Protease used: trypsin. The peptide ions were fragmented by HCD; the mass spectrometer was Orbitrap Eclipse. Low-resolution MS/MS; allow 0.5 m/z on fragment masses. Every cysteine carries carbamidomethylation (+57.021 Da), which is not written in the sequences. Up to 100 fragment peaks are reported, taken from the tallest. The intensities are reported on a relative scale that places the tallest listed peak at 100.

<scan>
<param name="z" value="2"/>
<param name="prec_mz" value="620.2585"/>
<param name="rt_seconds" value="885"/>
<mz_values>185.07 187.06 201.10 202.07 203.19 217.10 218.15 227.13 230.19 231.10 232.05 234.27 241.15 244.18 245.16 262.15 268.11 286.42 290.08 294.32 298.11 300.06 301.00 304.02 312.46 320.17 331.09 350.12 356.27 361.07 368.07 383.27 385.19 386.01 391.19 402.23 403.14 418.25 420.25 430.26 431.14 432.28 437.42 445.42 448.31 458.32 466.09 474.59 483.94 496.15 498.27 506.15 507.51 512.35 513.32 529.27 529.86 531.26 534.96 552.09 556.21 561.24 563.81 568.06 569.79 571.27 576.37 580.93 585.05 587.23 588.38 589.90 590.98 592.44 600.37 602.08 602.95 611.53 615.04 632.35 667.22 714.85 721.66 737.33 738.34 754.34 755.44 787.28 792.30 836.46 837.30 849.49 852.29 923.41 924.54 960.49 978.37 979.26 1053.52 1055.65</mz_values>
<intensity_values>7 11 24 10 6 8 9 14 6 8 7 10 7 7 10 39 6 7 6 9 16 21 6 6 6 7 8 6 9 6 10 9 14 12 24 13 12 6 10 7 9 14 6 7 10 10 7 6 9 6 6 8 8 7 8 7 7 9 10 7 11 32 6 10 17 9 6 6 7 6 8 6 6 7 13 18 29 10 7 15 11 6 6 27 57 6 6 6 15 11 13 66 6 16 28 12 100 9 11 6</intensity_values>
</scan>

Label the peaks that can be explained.
  432.28 y4
  561.24 y5 +E
  632.35 y6 +A
  792.30 y7 +C
  849.49 y8 +G
  569.79 y10^2 +CE
  391.19 b3 +TCE
  448.31 b4 +G
  430.26 b4-18
  420.25 a4
  262.15 y2 or b2
  960.49 b9-18 or y9-18
  978.37 y9 or b9
  611.53 prec-18^2

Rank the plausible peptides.
1. TCEGCAEAVSR (confidence 99%)

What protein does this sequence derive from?
Copper transport protein ATOX1 (Atox1, O08997), residues 11 to 21.